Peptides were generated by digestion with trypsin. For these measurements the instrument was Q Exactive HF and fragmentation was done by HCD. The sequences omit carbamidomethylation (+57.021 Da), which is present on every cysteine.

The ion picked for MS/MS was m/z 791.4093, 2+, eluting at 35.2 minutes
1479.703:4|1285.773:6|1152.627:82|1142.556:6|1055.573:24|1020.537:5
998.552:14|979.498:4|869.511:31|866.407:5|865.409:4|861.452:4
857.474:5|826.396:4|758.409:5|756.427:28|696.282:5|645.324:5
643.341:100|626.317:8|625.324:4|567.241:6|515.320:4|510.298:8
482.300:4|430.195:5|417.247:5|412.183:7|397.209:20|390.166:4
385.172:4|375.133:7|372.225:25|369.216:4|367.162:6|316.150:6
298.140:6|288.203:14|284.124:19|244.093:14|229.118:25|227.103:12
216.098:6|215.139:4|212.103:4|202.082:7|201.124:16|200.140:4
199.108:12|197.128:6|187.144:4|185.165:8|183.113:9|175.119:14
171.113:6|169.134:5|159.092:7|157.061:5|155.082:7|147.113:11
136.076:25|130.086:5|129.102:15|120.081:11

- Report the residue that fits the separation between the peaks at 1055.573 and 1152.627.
  Gap: 97.054 | Match: proline (P) | Residue mass: 97.053

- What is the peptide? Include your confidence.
  LDSNPGELIPEELR, probability 99%

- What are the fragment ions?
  [(155.08, "internal PG"), (175.12, "y1+"), (199.11, "internal PE-CO"), (201.12, "a2+"), (202.08, "internal SN"), (212.10, "internal NP"), (227.10, "internal PE"), (229.12, "b2+"), (284.12, "internal PGE"), (288.20, "y2+"), (298.14, "b3-H2O+"), (316.15, "b3+"), (397.21, "internal PGEL"), (412.18, "b4-H2O+"), (417.25, "y3+"), (430.20, "b4+"), (567.24, "b6-NH3+"), (626.32, "y5-NH3+"), (643.34, "y5+"), (696.28, "b7-NH3+"), (756.43, "y6+"), (826.40, "b8+"), (869.51, "y7+"), (998.55, "y8+"), (1055.57, "y9+"), (1152.63, "y10+")]

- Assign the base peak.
  You are looking at y5+ at m/z 643.341, which corresponds to the last 5 residues (PEELR), charge 1+.

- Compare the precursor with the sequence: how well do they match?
  The m/z should be 791.4096 in theory, so the error is -0.4 ppm.

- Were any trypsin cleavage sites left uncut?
  None were missed.